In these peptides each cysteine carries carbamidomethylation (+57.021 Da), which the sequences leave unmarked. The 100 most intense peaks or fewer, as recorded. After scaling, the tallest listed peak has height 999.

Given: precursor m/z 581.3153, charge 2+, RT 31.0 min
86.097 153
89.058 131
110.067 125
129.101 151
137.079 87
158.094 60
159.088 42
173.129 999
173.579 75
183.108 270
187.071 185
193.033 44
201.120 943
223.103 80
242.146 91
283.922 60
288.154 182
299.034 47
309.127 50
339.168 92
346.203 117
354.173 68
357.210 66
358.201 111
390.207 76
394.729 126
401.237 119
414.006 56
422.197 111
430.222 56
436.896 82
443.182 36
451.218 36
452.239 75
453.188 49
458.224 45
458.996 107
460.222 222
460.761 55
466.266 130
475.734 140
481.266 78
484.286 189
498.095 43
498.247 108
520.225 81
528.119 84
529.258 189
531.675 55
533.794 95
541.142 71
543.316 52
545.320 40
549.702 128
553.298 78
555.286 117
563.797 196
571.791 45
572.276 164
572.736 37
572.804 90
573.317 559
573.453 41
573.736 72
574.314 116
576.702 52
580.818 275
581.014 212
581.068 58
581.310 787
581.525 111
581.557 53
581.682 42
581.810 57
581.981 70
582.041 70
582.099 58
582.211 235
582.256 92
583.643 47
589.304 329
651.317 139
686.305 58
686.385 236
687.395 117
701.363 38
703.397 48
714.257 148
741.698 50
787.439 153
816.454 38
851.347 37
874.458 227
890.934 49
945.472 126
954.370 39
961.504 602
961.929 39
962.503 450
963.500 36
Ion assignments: 460.222 is y5; 573.317 is y6 +I; 686.385 is y7 +I; 787.439 is y8 +T; 874.458 is y9 +S; 961.504 is y10 +S; 481.266 is y10++; 201.120 is b2 +TV; 288.154 is b3 +S; 816.454 is b8; 158.094 is y1-NH3; 458.224 is b5-H2O; 173.129 is a2; 572.804 is precursor-NH3++; 581.310 is precursor++; 86.097 is L/I immonium; 962.503 is y10 isotope; 963.500 is y10 2nd isotope
Rank 1: TVSSTIINGGGR
Estimated probability: 99%
Formula: C47H84N16O18; Theoretical neutral mass: 1160.6149 Da; Precursor error: +0.9 ppm; Backbone bonds with an ion: 7 of 11; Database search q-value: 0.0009; Precursor neutral mass: 1160.616 Da; Residues whose order the peaks leave open: T1-V2, G9-R12

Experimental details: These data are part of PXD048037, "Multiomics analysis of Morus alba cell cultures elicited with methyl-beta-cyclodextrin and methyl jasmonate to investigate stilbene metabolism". The sample derives from Morus alba. Sample details: material: suspension culture cells; extract: total protein, phenol extraction, tryptic digest. The peptides result from digestion with trypsin. Precursors were fragmented using CID; instrument: 6550 iFunnel Q-TOF LC/MS.